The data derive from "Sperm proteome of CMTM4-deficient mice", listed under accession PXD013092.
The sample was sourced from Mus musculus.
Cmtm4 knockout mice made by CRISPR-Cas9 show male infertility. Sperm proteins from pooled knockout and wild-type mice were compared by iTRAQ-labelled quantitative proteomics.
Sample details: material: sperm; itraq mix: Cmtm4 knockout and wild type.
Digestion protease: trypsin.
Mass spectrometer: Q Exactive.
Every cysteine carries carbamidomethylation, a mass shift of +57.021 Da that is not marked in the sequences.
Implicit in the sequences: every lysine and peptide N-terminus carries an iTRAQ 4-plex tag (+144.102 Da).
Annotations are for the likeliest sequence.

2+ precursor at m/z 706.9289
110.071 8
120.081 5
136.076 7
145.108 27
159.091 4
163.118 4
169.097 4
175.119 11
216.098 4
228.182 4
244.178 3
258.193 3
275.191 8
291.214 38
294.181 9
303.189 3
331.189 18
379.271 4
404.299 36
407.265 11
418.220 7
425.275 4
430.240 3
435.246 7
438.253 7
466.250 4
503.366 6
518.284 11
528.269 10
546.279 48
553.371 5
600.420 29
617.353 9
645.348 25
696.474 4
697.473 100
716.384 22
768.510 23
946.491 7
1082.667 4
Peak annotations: y1+ +K 291.214; y2+ +L 404.299; y3+ +V 503.366; y4+ +P 600.420; y5+ +P 697.473; y6+ +A 768.510; y9+ +SQV 1082.667; b1+ +W 331.189; b2+ +S 418.220; b3+ +Q 546.279; b4+ +V 645.348; b5+ +A 716.384; b3-H2O+ 528.269; a3+ 518.284; a4+ 617.353; internal-AP 169.097; internal-SQ 216.098; internal-PPV 294.181; internal-PPVL 407.265; imm(W) 159.091; cleaved tag 145.108
Candidate: WSQVAPPVLK, probability 99%
Modifications: only the fixed ones
Molecular formula: C62[13C]6H109N15[15N]2O15
Mass error: +0.1 ppm
Share of listed intensity explained: 82%
Bonds covered: 9 of 9
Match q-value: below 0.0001
Organism: Mus musculus
Order not shown by the fragments: none